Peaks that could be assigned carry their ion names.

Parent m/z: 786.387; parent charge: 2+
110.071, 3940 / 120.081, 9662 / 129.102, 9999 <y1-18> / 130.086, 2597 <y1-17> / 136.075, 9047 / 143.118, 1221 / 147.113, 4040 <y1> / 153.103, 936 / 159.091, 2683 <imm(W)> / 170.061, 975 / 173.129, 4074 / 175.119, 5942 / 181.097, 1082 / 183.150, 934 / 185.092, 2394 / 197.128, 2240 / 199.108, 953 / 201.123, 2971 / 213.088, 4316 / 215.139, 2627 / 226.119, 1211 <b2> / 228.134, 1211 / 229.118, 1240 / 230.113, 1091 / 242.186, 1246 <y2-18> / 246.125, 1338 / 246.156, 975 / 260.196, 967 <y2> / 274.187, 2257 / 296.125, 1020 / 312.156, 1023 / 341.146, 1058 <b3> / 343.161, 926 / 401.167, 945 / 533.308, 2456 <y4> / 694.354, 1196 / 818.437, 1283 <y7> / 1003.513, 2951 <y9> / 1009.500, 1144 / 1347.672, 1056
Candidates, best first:
1. (+57.02)-APDVEGQGLDWSLK, 70%
Measured neutral mass: 1570.759 Da

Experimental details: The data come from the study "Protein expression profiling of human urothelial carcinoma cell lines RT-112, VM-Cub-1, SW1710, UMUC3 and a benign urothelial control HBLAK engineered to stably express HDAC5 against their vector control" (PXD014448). The sample was taken from Homo sapiens. Sample conditions: strain: HBLAK; material: cultured cells; genotype: empty vector control; health: benign urothelial; medium: CnT-Prime epithelial culture medium. For digestion, trypsin was used. Note that the data were acquired on Q Exactive with HCD fragmentation.